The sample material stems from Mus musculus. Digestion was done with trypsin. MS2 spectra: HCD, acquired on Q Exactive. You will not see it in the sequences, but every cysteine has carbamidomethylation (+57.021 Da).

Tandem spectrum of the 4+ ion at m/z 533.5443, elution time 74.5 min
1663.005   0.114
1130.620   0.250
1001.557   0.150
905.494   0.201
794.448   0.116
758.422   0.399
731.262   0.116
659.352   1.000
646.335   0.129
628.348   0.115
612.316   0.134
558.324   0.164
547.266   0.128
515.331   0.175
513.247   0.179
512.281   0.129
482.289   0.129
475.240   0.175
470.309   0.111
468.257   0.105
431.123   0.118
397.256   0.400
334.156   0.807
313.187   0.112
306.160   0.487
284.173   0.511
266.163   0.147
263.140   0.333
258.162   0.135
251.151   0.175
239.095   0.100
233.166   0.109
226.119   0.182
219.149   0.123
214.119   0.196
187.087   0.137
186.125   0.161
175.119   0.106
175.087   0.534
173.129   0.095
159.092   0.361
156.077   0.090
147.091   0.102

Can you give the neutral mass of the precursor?
Computed: 2130.148 Da. Method: (m/z − 1.00728) × 4.

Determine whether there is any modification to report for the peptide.
Modifications to report: none.

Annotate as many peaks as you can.
284.17 y2; 397.26 y3; 512.28 y4; 659.35 y5; 758.42 y6; 905.49 y7; 334.16 b2; 547.27 b4; 646.34 b5; 1001.56 b8; 266.16 y2-H2O; 306.16 a2; 186.13 internal-VN-CO; 214.12 internal-VN; 226.12 internal-PQ; 251.15 internal-IH; 313.19 internal-VNV; 468.26 internal-KNPQ; 513.25 internal-FDIH; 159.09 Imm-W

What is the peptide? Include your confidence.
* FWVNVIKNPQFVFDIHK, probability 99%

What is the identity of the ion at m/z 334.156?
m/z 334.156 represents b2, namely the first 2 residues (FW), charge 1+.

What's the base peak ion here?
Identity of m/z 659.352: y5 - the last 5 residues (FDIHK), charge 1+.